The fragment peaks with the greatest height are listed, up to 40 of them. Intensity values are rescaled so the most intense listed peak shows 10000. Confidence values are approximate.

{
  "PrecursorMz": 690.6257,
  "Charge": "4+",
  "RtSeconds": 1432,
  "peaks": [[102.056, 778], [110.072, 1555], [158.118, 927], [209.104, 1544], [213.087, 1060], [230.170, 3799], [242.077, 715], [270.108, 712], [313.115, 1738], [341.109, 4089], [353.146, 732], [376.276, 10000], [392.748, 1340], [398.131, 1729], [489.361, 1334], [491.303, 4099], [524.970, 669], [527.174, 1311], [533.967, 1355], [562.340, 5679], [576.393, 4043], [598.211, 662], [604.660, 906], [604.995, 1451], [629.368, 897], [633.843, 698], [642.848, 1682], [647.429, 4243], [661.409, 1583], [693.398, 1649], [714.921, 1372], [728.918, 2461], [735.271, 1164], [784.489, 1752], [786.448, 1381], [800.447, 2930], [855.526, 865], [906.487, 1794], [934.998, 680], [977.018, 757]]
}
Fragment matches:
mz,ion
102.056,immonium E
213.087,internal-PD
230.170,whole tag
270.108,internal-PDG
376.276,y1
491.303,y2
533.967,b9+++
562.340,y3
604.660,b11+++
604.995,b11+++ isotope
629.368,b6++
661.409,y4
693.398,b7++
728.918,b8++
800.447,b9++
906.487,b11++
934.998,b12++
Likeliest peptide: [TMT6plex]-QK[TMT6plex]QREEQAE[Methyl]PDGTEVADK[TMT6plex] [90%]
Modified residues: a TMT 6/10/11-plex tag on the N-terminus, a TMT 6/10/11-plex tag on K2, methylation on E9 and a TMT 6/10/11-plex tag on K18
Formula: C108[13C]12H198N29[15N]3O41
Calculated mass: 2758.4706 Da
Intensity explained: 54%
Backbone bonds with an ion: 10 of 17
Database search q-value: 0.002
Observed mass: 2758.474 Da

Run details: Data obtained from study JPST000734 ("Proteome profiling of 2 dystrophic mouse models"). Organism of origin: Mus musculus. Conditions of this sample: strain: C57BL/6 background; material: tibialis anterior muscle; health: mixed: healthy and Duchenne muscular dystrophy models; time: 16 weeks of age; multiplexed genotypes: wild type, mdx, mdx52 (3 mice each); fraction: IEF fraction 51. The digest was prepared with trypsin. Recorded with HCD fragmentation (instrument: Q Exactive).